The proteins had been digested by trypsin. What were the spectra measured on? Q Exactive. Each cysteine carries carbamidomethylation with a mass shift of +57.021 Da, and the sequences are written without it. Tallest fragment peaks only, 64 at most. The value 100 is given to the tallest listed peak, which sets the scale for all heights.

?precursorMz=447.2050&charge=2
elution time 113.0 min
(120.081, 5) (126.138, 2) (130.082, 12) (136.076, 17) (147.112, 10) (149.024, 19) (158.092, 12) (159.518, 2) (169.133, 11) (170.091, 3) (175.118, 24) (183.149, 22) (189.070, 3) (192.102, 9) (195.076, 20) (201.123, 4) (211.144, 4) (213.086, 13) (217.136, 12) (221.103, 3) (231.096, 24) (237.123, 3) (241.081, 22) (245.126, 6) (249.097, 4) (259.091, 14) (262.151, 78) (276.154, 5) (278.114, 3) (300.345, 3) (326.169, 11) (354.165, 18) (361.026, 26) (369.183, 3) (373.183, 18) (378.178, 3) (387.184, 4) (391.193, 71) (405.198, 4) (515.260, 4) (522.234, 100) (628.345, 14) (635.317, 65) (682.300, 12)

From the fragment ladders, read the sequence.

The 2+ precursor ion, m/z 447.2050, has neutral mass 892.395 Da.

For the y series, read from the C-terminus and start from water plus a proton (19.018):
y1 175.118: +156.100 = R
y2 262.151: +87.033 = S
y3 391.193: +129.042 = E
y4 522.234: +131.041 = M
y5 635.317: +113.083 = L/I
Intact peptide (MH+) less the final y ion: 258.09 = tentatively E + E

Partial sequence: (258.09 Da)LMESR. L is written for L/I.

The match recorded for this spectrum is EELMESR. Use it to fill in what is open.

258.09: EE, 258.085 by calculation
Its calculated mass is 892.396 Da, and the precursor gives 892.395.

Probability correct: 99%
Assignments: 175.118 -> y1; 262.151 -> y2; 391.193 -> y3; 522.234 -> y4; 635.317 -> y5; 259.091 -> b2; 158.092 -> y1-17; 245.126 -> y2-17; 373.183 -> y3-18; 241.081 -> b2-18; 354.165 -> b3-18; 231.096 -> a2